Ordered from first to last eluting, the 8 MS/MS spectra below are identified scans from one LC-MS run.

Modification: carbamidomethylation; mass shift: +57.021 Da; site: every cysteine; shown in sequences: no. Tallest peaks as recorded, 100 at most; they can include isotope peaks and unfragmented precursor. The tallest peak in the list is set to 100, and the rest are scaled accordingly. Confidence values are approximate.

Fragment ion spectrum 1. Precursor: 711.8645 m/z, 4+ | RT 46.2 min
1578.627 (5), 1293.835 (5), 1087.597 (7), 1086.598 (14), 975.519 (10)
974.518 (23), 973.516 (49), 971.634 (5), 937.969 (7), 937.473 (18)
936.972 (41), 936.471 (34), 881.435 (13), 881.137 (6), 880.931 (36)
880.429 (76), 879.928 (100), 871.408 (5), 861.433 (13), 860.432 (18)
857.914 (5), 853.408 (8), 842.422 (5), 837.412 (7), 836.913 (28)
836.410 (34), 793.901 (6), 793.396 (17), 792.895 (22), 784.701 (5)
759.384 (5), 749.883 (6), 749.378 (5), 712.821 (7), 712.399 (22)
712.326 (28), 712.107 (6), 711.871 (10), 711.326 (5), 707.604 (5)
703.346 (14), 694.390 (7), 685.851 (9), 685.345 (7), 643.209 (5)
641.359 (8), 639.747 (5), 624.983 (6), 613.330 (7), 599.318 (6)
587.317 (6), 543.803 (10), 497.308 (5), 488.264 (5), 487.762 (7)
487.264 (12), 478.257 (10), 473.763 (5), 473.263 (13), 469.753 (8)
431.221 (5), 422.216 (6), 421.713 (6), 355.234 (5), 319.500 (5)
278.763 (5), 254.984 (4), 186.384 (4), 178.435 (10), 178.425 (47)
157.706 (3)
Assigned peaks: 879.928 is y15++, 880.429 is y15++ M+1, 973.516 is b9, 936.972 is y16++ M+1, 880.931 is y15++ M+2, 936.471 is y16++, 836.410 is y14++, 836.913 is y14++ M+1, 974.518 is b9 M+1, 792.895 is y13++, 937.473 is y16++ M+2, 860.432 is b8, 793.396 is y13++ M+1, 1086.598 is b10, 861.433 is b8 M+1, 881.435 is y15++ M+3, 487.264 is b9++, 543.803 is b10++, 975.519 is b9 M+2, 711.871 is parent++++, 478.257 is b9-H2O++, 685.851 is y11++ M+1, 853.408 is b16-NH3++, 937.969 is y16++ M+3, 837.412 is y14++ M+2, 487.762 is b9++ M+1, 1087.597 is b10 M+1, 685.345 is y11++, 421.713 is b8-H2O++, 587.317 is b11++, 749.883 is y12++ M+1, 793.901 is y13++ M+2, 422.216 is b8-H2O++ M+1, 749.378 is y12++, 871.408 is y15-NH3++, 707.604 is parent-NH3++++, 842.422 is b8-H2O, 488.264 is b9++ M+2, 759.384 is b7
Interpretation: GM[+15.9949]TRPLSTLISSSQSCQYTLDAKRK
Posterior probability: 0.90

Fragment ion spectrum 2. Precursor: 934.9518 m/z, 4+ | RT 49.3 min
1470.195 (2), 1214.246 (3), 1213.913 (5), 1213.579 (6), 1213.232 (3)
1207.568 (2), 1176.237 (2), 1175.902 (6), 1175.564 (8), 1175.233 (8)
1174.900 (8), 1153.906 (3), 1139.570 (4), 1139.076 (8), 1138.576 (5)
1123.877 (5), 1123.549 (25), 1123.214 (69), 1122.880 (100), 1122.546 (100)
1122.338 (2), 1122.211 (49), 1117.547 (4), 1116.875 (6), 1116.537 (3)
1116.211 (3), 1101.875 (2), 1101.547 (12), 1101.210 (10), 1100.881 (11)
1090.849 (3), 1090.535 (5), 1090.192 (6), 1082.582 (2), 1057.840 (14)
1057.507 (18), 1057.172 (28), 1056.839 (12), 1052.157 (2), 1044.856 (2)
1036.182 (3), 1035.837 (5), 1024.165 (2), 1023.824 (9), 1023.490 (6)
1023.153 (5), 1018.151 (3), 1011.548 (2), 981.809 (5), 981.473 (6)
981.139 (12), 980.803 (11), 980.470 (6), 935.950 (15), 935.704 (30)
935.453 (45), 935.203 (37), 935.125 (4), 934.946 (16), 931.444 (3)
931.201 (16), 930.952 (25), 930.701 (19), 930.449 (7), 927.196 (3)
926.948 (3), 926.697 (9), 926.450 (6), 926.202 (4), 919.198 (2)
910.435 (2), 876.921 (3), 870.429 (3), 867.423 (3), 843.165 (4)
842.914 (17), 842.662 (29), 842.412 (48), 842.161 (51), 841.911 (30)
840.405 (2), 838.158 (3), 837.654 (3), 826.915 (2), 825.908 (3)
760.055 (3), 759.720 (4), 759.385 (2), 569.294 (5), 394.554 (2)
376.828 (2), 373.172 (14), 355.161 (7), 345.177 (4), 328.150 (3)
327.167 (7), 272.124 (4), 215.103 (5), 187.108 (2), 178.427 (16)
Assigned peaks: 1122.880 is y30+++ M+2, 1122.546 is y30+++ M+1, 1123.214 is y30+++ M+3, 1122.211 is y30+++, 935.453 is parent++++ M+2, 935.203 is parent++++ M+1, 935.704 is parent++++ M+3, 1057.172 is y28+++ M+1, 930.952 is parent-NH3++++ M+1, 930.701 is parent-NH3++++, 1057.507 is y28+++ M+2, 931.201 is parent-NH3++++ M+2, 934.946 is parent++++, 1057.840 is y28+++ M+3, 373.172 is b4, 1056.839 is y28+++, 981.139 is y26+++ M+2, 980.803 is y26+++ M+1, 1023.824 is y27+++ M+2, 1175.564 is y32+++ M+2, 1139.076 is y20++ M+1, 1175.233 is y32+++ M+1, 1174.900 is y32+++, 355.161 is b4-H2O, 930.449 is parent-H2O++++, 327.167 is int(TQP), 1023.490 is y27+++ M+1, 981.473 is y26+++ M+3, 980.470 is y26+++, 1175.902 is y32+++ M+3, 1023.153 is y27+++, 1138.576 is y20++, 215.103 is b2, 569.294 is b6, 759.720 is y20+++ M+1, 1139.570 is y20++ M+2, 345.177 is a4, 272.124 is b3, 760.055 is y20+++ M+2, 931.444 is parent-NH3++++ M+3, 1213.232 is y33+++, 759.385 is y20+++, 1082.582 is y10, 1024.165 is y27+++ M+3, 187.108 is a2, 1470.195 is y26++, 1011.548 is y9
Interpretation: VDGTPVTQGM[+15.9949]ETTQPSKQSNNKYM[+15.9949]ASSYLTLTAR
Posterior probability: 0.90

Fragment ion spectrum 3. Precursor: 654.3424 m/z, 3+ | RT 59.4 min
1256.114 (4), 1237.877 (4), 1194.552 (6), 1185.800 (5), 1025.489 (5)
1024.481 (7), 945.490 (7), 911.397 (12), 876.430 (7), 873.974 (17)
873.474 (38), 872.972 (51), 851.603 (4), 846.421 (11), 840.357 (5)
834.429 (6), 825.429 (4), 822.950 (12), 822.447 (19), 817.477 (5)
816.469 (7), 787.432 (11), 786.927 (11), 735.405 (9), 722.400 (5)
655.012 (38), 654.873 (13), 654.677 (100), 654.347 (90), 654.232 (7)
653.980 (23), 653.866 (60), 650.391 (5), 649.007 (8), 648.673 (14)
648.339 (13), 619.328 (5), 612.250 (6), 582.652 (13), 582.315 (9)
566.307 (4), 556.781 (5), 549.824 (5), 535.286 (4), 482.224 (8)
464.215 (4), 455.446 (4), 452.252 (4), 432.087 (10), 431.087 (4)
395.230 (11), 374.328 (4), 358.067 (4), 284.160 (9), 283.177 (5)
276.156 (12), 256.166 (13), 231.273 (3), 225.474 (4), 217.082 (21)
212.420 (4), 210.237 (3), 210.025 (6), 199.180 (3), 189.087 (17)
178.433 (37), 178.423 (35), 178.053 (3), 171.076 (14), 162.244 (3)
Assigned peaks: 872.972 is y15++, 873.474 is y15++ M+1, 217.082 is b2, 822.447 is y14++, 189.087 is a2, 873.974 is y15++ M+2, 648.673 is parent-H2O+++ M+1, 648.339 is parent-H2O+++, 582.652 is y15+++ M+1, 276.156 is y2, 822.950 is y14++ M+1, 846.421 is y7, 787.432 is y13++ M+1, 786.927 is y13++, 582.315 is y15+++, 649.007 is parent-H2O+++ M+2, 945.490 is y8, 834.429 is b15-H2O++, 722.400 is y12++
Interpretation: SETAEELKKVAQELEEK
Posterior probability: 0.90

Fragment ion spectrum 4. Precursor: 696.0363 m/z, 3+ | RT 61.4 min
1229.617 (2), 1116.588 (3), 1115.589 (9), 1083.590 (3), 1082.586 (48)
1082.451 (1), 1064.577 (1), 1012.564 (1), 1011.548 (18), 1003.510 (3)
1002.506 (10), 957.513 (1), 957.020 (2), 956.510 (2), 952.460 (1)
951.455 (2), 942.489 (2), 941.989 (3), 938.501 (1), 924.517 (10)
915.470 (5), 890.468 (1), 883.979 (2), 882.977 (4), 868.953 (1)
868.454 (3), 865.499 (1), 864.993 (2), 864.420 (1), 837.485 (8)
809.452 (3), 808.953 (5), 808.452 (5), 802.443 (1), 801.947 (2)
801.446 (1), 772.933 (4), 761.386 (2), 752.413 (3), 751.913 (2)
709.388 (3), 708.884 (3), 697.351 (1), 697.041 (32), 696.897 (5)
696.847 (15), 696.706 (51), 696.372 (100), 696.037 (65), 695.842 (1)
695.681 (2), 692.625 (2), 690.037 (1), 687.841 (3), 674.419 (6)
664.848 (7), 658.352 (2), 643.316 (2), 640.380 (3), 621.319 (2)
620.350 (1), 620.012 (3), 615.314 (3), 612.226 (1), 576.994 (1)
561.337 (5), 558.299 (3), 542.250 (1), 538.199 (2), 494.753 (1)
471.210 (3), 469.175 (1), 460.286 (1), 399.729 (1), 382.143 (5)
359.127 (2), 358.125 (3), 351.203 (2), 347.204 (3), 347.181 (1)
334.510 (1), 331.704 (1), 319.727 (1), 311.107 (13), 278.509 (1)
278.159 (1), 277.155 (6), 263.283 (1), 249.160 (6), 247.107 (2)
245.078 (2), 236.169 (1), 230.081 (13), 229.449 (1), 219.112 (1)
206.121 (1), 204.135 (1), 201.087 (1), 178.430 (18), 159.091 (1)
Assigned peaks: 696.372 is parent+++ M+1, 696.037 is parent+++, 696.706 is parent+++ M+2, 697.041 is parent+++ M+3, 664.848 is y13-NH3++, 808.452 is y16++, 808.953 is y16++ M+1, 772.933 is y15++, 358.125 is b3, 708.884 is y14++, 620.012 is y18+++, 709.388 is y14++ M+1, 809.452 is y16++ M+2, 471.210 is b4, 868.454 is b17++, 941.989 is b18++, 864.993 is y17++, 761.386 is b15++, 351.203 is y3, 942.489 is b18++ M+1, 359.127 is b3 M+1, 658.352 is y19+++, 868.953 is b17++ M+1, 542.250 is b5, 620.350 is y18+++ M+1, 690.037 is parent-H2O+++, 865.499 is y17++ M+1, 204.135 is y2, 576.994 is y17+++, 201.087 is a2
Interpretation: [+42.0106]-ADEIAKAQVARPGGDTIFGK
Posterior probability: 0.90

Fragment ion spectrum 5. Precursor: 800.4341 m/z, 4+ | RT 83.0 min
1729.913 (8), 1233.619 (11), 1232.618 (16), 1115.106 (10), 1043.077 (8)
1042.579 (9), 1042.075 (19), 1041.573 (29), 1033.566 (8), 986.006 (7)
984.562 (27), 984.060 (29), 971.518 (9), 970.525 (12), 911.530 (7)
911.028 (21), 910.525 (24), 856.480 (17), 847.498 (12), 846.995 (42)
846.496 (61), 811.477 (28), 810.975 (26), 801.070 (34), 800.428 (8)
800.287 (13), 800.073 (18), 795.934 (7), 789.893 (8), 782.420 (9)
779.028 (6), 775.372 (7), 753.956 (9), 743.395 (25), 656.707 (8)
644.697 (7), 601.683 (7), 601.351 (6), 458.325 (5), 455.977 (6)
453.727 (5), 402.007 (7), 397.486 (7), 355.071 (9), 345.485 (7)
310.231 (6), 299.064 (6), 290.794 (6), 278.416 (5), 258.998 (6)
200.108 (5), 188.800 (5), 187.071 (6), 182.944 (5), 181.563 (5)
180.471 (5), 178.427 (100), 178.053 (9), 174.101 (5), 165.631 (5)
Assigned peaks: 846.496 is y16++, 846.995 is y16++ M+1, 984.060 is y18++, 1041.573 is y19++, 811.477 is y15++ M+1, 984.562 is y18++ M+1, 810.975 is y15++, 743.395 is b7, 910.525 is y17++, 911.028 is y17++ M+1, 1042.075 is y19++ M+1, 856.480 is b8, 1232.618 is b11, 970.525 is b9, 847.498 is y16++ M+2, 1233.619 is b11 M+1, 1115.106 is y20++, 1042.579 is y19++ M+2, 753.956 is y14++, 1043.077 is y19++ M+3, 789.893 is b14++, 795.934 is parent-H2O++++, 911.530 is y17++ M+2, 187.071 is b2
Interpretation: GESKLEVLNFDFQANAQLSNPKINPLALK
Posterior probability: 0.90

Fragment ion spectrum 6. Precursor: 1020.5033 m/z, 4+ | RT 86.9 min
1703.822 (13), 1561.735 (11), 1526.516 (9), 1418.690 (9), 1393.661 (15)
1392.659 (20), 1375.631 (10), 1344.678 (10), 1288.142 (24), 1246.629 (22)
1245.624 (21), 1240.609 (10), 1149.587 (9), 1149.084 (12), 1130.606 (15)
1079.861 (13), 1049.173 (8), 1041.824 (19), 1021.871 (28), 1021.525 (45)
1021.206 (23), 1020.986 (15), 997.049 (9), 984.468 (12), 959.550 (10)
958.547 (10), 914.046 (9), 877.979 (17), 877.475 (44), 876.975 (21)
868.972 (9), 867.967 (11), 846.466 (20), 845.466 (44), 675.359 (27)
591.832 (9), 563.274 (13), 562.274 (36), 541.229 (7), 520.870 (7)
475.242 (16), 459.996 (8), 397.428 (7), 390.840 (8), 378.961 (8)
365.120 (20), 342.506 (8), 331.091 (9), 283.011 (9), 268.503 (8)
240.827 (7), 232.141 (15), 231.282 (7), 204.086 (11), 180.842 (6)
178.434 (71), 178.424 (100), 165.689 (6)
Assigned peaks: 845.466 is y8, 562.274 is y5, 675.359 is y6, 1246.629 is y12 M+1, 1245.624 is y12, 876.975 is b16++, 846.466 is y8 M+1, 1392.659 is y13, 475.242 is y4, 1130.606 is y11, 1393.661 is y13 M+1, 232.141 is y2, 563.274 is y5 M+1, 1149.084 is b22++, 867.967 is b16-H2O++, 959.550 is y9 M+1, 1375.631 is y13-NH3, 958.547 is y9, 1149.587 is b22++ M+1, 591.832 is b11++
Interpretation: LKDPVKM[+15.9949]GPTVSPICLPGTSSDYNLM[+15.9949]DGDLGLISGWGR
Posterior probability: 0.90

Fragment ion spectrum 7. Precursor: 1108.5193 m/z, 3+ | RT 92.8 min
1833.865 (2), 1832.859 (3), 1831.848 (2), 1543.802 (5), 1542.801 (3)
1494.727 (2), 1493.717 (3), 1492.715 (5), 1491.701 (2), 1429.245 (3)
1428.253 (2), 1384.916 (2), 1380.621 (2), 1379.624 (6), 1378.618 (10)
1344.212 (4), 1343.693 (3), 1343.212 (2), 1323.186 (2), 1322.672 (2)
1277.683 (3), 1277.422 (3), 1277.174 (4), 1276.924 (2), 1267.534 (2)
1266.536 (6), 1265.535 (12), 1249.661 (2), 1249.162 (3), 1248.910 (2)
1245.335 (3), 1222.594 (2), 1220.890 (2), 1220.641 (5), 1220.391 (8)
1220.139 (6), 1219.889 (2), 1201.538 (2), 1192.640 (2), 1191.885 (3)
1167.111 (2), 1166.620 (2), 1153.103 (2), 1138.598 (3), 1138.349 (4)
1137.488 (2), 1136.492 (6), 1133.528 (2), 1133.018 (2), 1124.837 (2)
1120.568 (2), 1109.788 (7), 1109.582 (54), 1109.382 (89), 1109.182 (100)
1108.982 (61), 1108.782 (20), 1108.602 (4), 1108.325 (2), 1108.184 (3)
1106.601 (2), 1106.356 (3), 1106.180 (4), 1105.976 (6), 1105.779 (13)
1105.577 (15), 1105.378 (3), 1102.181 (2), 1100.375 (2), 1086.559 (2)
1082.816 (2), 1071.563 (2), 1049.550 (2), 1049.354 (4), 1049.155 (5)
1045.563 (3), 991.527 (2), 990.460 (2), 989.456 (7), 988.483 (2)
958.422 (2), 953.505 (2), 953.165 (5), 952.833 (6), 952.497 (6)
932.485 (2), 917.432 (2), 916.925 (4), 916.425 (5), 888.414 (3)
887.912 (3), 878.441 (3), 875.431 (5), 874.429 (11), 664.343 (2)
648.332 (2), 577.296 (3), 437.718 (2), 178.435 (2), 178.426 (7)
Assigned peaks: 1265.535 is y11, 874.429 is y8, 1378.618 is y12, 989.456 is y9, 1379.624 is y12 M+1, 1266.536 is y11 M+1, 1136.492 is y10, 916.425 is y17++, 1492.715 is b13, 875.431 is y8 M+1, 916.925 is y17++ M+1, 887.912 is y16++, 1493.717 is b13 M+1, 1832.859 is b17, 577.296 is y5, 888.414 is y16++ M+1, 990.460 is y9 M+1, 648.332 is y6, 1267.534 is y11 M+2, 917.432 is y17++ M+2, 1831.848 is y17, 1491.701 is y13, 1833.865 is b17 M+1, 437.718 is y8++, 1133.528 is y21++ M+1, 1133.018 is y21++, 1380.621 is y12 M+2, 1201.538 is y11-CH4SO, 1494.727 is b13 M+2, 988.483 is b8, 1137.488 is y10 M+1
Interpretation: YSIYIANYAYGNVGPDALIEM[+15.9949]DPEASDLSR
Posterior probability: 0.99

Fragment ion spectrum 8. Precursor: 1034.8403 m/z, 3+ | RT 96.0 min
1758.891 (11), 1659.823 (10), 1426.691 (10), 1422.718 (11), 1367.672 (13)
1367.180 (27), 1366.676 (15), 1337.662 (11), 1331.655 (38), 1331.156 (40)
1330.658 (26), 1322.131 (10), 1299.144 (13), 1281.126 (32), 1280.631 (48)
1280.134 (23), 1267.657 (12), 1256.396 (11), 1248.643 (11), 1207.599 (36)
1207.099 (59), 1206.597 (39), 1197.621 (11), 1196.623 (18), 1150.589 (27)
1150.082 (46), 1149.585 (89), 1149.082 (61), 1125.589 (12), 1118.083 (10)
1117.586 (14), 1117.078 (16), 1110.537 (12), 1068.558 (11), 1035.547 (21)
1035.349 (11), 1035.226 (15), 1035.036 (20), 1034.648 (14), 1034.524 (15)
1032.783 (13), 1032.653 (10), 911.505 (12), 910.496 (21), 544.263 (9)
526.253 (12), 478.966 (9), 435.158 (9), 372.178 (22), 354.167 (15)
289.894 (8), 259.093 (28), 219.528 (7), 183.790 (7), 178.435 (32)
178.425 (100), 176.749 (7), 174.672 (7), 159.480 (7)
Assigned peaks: 1149.585 is y21++ M+1, 1149.082 is y21++, 1207.099 is y22++ M+1, 1280.631 is y23++ M+1, 1150.082 is y21++ M+2, 1331.156 is y24++ M+1, 1206.597 is y22++, 1331.655 is y24++ M+2, 1207.599 is y22++ M+2, 1281.126 is y23++ M+2, 259.093 is b2, 1150.589 is y21++ M+3, 1330.658 is y24++, 1280.134 is y23++, 372.178 is b3, 910.496 is y7, 1196.623 is y11, 1117.078 is y21-CH4SO++, 354.167 is b3-H2O, 1117.586 is y21-CH4SO++ M+1, 1267.657 is y12, 526.253 is b5-H2O, 1125.589 is y10, 911.505 is y7 M+1, 1197.621 is y11 M+1, 1422.718 is y26++, 1068.558 is y9, 1758.891 is y16, 1659.823 is y15, 1322.131 is y24-NH3++, 1118.083 is y21-CH4SO++ M+2, 1426.691 is b13-NH3, 544.263 is b5
Interpretation: EELATFDPVDNIVFNMAAGSAPM[+15.9949]QLHLR
Posterior probability: 0.90

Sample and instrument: Sample source (organism): Homo sapiens. Sample details: material: synovial fluid, immunoprecipitated; clinical group: rheumatoid arthritis. The protein sample was treated with trypsin for digestion. Which instrument and fragmentation? Orbitrap Fusion Lumos and HCD.